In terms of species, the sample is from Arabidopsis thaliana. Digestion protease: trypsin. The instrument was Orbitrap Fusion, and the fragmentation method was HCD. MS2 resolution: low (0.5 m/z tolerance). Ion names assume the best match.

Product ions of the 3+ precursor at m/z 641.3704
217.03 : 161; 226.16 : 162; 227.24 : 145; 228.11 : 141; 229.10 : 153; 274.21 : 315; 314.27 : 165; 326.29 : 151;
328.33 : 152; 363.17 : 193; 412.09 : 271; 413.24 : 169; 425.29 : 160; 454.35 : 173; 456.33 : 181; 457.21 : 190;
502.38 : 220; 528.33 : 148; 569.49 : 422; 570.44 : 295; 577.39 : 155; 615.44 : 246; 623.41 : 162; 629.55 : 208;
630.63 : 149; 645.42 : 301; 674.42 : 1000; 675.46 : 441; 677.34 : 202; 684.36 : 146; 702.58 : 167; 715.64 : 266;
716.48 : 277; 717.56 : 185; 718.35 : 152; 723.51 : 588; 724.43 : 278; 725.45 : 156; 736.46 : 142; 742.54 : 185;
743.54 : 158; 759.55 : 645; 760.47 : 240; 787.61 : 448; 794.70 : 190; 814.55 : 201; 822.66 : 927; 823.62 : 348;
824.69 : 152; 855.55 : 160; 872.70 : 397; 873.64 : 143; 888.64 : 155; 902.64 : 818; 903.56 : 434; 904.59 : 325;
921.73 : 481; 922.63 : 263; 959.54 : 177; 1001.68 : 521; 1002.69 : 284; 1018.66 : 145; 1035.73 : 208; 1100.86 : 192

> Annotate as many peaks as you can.
314.27 [a3] | 363.17 [y3] | 412.09 [b8^2] | 456.33 [b4] | 569.49 [b5] | 577.39 [y5] | 674.42 [y6] | 675.46 [y6 isotope] | 723.51 [b7] | 724.43 [b7 isotope] | 787.61 [y7] | 822.66 [b8] | 823.62 [b8 isotope] | 888.64 [b17^2 or y17-H2O^2] | 902.64 [y8] | 903.56 [y8 isotope] | 921.73 [b9] | 922.63 [b9 isotope] | 1001.68 [y9] | 1002.69 [y9 isotope] | 1100.86 [y10]

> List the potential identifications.
KNVNLPGVVVDLPTLTDK
How sure: 99%

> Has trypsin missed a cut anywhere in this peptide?
Yes; the enzyme missed 1, after K1.

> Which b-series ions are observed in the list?
b4, b5, b7, b8 and b9.